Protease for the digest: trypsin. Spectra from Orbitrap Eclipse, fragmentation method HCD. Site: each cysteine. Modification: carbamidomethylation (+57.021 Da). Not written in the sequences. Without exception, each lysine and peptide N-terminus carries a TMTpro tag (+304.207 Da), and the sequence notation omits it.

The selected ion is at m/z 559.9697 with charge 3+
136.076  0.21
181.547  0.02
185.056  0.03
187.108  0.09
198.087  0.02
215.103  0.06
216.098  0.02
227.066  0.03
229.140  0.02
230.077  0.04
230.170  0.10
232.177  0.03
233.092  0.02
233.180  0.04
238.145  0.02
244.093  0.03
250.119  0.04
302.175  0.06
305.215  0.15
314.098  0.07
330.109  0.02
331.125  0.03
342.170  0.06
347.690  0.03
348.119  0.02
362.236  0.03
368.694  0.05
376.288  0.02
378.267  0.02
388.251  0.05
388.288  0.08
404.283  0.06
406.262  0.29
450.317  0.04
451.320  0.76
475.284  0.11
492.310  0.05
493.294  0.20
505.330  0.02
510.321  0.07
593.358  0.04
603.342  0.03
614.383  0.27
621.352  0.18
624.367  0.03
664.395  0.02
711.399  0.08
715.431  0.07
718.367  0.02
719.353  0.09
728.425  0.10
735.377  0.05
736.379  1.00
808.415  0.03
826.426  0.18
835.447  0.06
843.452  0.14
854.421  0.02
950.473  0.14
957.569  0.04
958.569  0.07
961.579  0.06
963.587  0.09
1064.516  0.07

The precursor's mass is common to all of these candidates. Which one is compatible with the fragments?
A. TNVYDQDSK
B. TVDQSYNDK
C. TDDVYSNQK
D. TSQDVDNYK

It's D: TSQDVDNYK. How many b and y ions match? 2 for A, 5 for B, 3 for C and 11 for D.

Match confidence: very high
Peak annotations: imm. Y = 136.076, internal-DV-CO = 187.108, internal-SQ-H2O = 198.087, internal-DV = 215.103, internal-SQ = 216.098, internal-DN = 230.077, internal-QD = 244.093, whole tag = 305.215, internal-SQD = 331.125, a1 = 378.267, b1 = 406.262, y1 = 451.320, b2-H2O = 475.284, b2 = 493.294, a3 = 593.358, b3-H2O = 603.342, y2 = 614.383, b3 = 621.352, y3-NH3 = 711.399, b4-H2O = 718.367, b4-NH3 = 719.353, y3 = 728.425, b4 = 736.379, y4-NH3 = 826.426, b5 = 835.447, y4 = 843.452, b6 = 950.473, b7 = 1064.516